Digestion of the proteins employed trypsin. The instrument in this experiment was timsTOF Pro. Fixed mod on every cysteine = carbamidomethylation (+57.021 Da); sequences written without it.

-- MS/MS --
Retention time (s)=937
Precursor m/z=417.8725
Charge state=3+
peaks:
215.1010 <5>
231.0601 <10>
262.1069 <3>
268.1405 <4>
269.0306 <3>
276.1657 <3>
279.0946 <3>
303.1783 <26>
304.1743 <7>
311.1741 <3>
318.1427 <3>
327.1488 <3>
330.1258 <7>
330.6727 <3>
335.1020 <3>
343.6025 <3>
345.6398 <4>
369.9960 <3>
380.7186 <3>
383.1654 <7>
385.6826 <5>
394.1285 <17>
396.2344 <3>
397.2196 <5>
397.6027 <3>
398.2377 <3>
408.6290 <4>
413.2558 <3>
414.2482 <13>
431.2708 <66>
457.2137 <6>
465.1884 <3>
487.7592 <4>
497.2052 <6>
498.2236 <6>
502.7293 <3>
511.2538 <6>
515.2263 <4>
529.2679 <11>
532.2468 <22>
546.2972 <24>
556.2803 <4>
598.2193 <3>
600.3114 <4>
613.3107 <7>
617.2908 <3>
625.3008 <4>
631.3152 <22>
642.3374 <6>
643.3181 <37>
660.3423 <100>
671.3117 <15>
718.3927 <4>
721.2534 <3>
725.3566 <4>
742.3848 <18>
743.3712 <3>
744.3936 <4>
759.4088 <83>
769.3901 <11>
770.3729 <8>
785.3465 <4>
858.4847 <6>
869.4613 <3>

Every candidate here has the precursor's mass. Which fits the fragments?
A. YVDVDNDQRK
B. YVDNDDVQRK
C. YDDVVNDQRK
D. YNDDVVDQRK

C
Ion matches (b and y): 4 for A, 1 for B, 8 for C and 2 for D.

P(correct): 99%
Ion assignments: y3 431.2708, y4 546.2972, y5 660.3423, y5²⁺ 330.6727, y6 759.4088, y7 858.4847, b2 279.0946, b3 394.1285, y3-NH3 414.2482, y4-NH3 529.2679, y5-H2O 642.3374, y5-NH3 643.3181, y6-NH3 742.3848, internal-DV 215.1010, internal-DD 231.0601, internal-DDV 330.1258